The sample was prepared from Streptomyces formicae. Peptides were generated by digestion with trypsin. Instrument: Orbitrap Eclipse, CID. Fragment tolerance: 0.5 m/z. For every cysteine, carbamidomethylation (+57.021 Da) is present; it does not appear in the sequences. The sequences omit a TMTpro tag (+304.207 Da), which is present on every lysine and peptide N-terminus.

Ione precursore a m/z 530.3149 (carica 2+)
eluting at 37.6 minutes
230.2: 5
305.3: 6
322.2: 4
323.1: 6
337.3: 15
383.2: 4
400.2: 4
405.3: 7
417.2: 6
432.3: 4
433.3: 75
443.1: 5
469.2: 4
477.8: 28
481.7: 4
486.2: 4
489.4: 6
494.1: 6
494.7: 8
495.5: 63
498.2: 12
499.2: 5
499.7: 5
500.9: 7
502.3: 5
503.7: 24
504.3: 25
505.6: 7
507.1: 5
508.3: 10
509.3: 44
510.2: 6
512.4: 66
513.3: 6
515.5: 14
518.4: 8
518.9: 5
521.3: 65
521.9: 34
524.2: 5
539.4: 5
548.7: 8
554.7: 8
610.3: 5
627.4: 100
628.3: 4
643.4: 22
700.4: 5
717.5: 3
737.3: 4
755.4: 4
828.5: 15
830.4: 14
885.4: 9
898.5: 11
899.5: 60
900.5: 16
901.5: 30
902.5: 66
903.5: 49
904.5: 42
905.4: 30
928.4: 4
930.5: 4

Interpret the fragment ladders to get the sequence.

The 2+ precursor ion, m/z 530.3149, has neutral mass 1058.615 Da.

b ladder (N-terminus first), start = proton (1.007):
b1 433.3: +432.3 = Q with the terminal +304.21
b3 643.4: +210.1 = possibly L/I + P
b4 700.4: +57.0 = G
b5 828.5: +128.1 = Q
b6 885.4: +56.9 = G
Going from the last b ion to the whole peptide (MH+ minus water): 156.2 = R

Combined: Q[210.1 Da]GQGR. These steps give only the mass of each gap.

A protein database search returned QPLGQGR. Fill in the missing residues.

210.1 = PL (calculated 210.137)
Total: 1058.616 Da calculated, 1058.615 Da from the precursor.

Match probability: 0.95
Peak labels: 417.2 y4+; 627.4 y6+; 433.3 b1+; 643.4 b3+; 700.4 b4+; 828.5 b5+; 885.4 b6+; 400.2 y4-NH3+; 610.3 y6-NH3+; 512.4 b2-H2O+; 405.3 a1+; 502.3 a2+; 521.3 p-H2O++; 628.3 y6+ 13C